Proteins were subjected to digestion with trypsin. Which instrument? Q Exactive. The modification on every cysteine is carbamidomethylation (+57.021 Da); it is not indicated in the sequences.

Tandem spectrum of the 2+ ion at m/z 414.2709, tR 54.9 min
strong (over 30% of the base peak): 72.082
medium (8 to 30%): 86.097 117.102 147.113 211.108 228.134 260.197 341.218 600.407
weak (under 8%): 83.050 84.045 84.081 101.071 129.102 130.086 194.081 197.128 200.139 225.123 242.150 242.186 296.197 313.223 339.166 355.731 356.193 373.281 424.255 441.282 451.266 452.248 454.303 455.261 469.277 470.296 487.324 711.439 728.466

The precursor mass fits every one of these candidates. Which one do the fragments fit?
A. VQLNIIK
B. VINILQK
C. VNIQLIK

It is A, VQLNIIK.

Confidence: 99%
Assigned peaks:
immonium V: 72.08
immonium Q-NH3: 84.05
immonium K-NH3: 84.08
immonium L/I: 86.10
immonium Q: 101.07
y1-H2O: 129.10
y1-NH3: 130.09
y1: 147.11
a2: 200.14
b2-NH3: 211.11
b2: 228.13
internal-QL: 242.15
y2-H2O: 242.19
y2: 260.20
a3: 313.22
b3: 341.22
internal-QLN: 356.19
y3: 373.28
internal-LNII: 454.30
b4: 455.26
internal-QLNI: 469.28
y4-NH3: 470.30
y4: 487.32
y5: 600.41
y6-NH3: 711.44
y6: 728.47